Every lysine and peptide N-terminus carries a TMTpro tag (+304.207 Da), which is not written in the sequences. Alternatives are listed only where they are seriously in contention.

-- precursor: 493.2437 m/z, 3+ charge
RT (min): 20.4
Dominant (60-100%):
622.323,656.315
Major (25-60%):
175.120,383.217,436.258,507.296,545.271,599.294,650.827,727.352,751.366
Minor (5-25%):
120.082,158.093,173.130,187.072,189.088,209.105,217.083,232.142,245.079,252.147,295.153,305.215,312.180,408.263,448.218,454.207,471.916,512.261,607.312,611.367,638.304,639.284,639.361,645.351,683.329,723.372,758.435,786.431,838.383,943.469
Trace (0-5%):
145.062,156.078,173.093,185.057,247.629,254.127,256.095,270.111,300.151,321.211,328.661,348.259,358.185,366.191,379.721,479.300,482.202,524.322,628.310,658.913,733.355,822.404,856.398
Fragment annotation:
  175.12 y1
  312.18 y2
  383.22 y3
  512.26 y4
  599.29 y5
  300.15 y5^2
  656.32 y6
  328.66 y6^2
  727.35 y7
  856.40 y8
  436.26 b1
  507.30 b2
  622.32 b3
  751.37 b4
  822.40 b5
  158.09 y1-NH3
  295.15 y2-NH3
  366.19 y3-NH3
  247.63 y4-H2O^2
  638.30 y6-H2O
  639.28 y6-NH3
  838.38 y8-H2O
  733.36 b4-H2O
  408.26 a1
  479.30 a2
  723.37 a4
  145.06 int(GS)
  187.07 int(AD)
  189.09 int(SE-CO)
  209.11 int(AH)
  217.08 int(SE)
  245.08 int(DE)
  305.22 tag ion
Candidates, best first:
1) MADEAGSEAHR (0.99)
Mods: only the fixed ones; Formula: C53[13C]7H97N17[15N]2O22S; Calculated mass: 1476.6952 Da; Mass error: +9.5 ppm; Matched intensity: 71%; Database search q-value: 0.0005; Measured neutral mass: 1476.709 Da; Residues whose order the peaks leave open: none

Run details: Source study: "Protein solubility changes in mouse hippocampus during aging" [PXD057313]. This one is from Mus musculus. Sample details: run type: fraction series; material: hippocampus; fraction: 15. Proteolysis was carried out with trypsin. MS2 spectra: HCD, acquired on Orbitrap Exploris 480.